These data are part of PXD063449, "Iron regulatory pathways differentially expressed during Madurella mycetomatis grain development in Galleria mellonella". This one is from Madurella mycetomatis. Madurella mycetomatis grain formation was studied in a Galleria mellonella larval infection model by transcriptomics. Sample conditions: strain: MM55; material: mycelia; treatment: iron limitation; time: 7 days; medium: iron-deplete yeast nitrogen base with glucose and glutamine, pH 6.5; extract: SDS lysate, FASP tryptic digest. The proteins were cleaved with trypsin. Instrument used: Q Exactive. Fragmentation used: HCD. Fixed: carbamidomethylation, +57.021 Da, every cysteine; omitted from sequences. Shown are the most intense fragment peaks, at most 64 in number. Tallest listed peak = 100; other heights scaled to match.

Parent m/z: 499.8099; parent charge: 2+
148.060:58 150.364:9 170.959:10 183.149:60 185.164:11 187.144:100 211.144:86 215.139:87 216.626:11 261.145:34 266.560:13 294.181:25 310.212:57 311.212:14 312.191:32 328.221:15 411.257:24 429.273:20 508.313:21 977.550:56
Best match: TLLTPIVIE
Probability: 99%
Lower-ranked matches: none
PTMs: none; Elemental formula: C47H83N9O14; Error: -0.7 ppm; Matched intensity: 83%; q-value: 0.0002; Taxon: Madurella mycetomatis; Observed mass: 997.605 Da
Peaks accounted for:
ion	m/z
y_1	148.060
y_2	261.145
b_2	215.139
b_3	328.221
b_4	429.273
b_3-H2O	310.212
b_4-H2O	411.257
b_5-H2O	508.313
a_2	187.144
internal PI-CO	183.149
internal PI	211.144
internal LTP-H2O	294.181
internal LTP	312.191